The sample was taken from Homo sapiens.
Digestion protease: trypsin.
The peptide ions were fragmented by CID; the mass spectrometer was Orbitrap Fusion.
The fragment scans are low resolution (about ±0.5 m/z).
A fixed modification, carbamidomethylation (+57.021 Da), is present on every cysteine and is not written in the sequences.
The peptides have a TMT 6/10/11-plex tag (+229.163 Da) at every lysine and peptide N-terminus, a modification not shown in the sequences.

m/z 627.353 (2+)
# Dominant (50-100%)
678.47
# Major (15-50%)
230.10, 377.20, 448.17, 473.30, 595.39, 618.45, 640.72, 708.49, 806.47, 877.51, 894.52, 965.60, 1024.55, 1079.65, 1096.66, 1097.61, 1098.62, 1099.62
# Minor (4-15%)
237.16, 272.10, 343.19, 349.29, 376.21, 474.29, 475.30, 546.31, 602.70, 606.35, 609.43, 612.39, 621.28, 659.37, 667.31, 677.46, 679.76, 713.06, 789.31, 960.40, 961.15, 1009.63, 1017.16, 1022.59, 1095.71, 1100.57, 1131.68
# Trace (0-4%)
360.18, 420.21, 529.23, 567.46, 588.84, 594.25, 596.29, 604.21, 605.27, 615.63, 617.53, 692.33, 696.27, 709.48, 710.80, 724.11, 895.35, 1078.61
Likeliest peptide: FAFLWAGGR [99%]
PTMs: only the fixed ones | Share of listed intensity explained: 39% | Bonds covered: 8 of 8 | From protein: Heterogeneous nuclear ribonucleoprotein U (HNRNPU, Q00839) | Taxon: Homo sapiens | Measured neutral mass: 1252.691 Da | Cleavage: one end was not made by the enzyme | Residues whose order the peaks leave open: none
What each peak is: b4 (708.49), y8 (877.51), b6 (965.60), precursor-H2O^2 (618.45), y7 (806.47), b3 (595.39), b2 (448.17), b5 (894.52), b1 (377.20), b8 (1079.65), y5 (546.31), y6 (659.37), b7 (1022.59), a1 (349.29), y4-NH3 (343.19), y3-NH3 (272.10), b3 13C (596.29), a3 (567.46), b5 13C (895.35), y5-NH3 (529.23), b4 13C (709.48), y4 (360.18)